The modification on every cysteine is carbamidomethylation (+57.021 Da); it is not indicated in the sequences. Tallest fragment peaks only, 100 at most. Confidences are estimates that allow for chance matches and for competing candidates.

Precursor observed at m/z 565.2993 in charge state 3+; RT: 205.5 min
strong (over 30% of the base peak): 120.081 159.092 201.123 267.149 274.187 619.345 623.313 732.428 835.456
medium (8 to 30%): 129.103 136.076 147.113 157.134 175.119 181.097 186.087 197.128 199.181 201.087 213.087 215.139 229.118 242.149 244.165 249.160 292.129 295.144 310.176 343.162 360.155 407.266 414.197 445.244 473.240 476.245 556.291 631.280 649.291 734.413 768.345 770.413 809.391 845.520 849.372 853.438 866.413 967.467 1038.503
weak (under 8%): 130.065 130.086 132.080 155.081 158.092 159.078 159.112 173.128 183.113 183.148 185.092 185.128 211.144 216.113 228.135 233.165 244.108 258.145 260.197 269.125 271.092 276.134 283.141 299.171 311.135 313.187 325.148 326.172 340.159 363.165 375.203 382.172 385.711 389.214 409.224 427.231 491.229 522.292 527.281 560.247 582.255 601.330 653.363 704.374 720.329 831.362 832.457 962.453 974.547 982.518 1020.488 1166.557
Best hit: YQAGASAAEILPDFLK
Conf.: confident, 99%
Close rivals: n/a
Modified residues: none; Elemental formula: C78H120N18O24; Calculated monoisotopic mass: 1692.8723 Da; Matched intensity: 36%; Backbone bonds with an ion: 12 of 15; Observed mass: 1692.876 Da; Stretches of unproven order: Y1-Q2, G4-A5, S6-A7
Explained peaks: 147.11: y1; 260.20: y2; 407.27: y3; 522.29: y4; 619.35: y5; 310.18: y5++; 732.43: y6; 845.52: y7; 974.55: y8; 292.13: b2; 363.17: b3; 491.23: b5; 649.29: b7; 720.33: b8; 849.37: b9; 962.45: b10; 129.10: y1-H2O; 130.09: y1-NH3; 601.33: y5-H2O; 560.25: b6-H2O; 631.28: b7-H2O; 831.36: b9-H2O; 326.17: int LPD; 360.16: int PDF; 473.24: int LPDF; 120.08: imm(F); 136.08: imm(Y)
Probable second peptide in the scan: DLNAIQATGWFSDVR, charge 3, m/z 564.95; its peaks: 175.12: y1; 229.12: b2; 274.19: y2; 343.16: b3; 389.21: y3; 414.20: b4; 476.25: y4; 527.28: b5; 623.31: y5; 809.39: y6; 866.41: y7; 967.47: y8; 1038.50: y9; 1166.56: y10

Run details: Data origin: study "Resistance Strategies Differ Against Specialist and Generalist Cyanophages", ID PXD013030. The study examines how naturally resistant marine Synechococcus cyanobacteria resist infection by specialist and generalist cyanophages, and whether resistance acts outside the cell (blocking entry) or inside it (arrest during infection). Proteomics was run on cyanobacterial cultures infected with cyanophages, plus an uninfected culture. Experimental condition: organism: Synechococcus; treatment: uninfected. The enzyme used for digestion was trypsin. Mass spectrometer: Q Exactive. Fragmentation method: HCD.